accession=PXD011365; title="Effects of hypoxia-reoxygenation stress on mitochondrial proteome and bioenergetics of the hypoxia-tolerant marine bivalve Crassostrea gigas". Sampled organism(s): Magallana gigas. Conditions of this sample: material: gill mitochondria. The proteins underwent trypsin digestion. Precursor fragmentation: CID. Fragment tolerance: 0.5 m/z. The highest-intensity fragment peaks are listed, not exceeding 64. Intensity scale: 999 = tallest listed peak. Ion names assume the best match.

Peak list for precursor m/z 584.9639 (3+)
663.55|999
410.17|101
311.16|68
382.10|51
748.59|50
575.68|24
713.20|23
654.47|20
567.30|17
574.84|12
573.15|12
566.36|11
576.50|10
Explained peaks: 311.16 b3-H2O; 410.17 b4-H2O or y11+++; 663.55 y12++; 713.20 y13++; 748.59 y14++
Peptide matches:
1) EQAVPRPGTTEDEPVK, probability 60%
2) none of these, probability 40%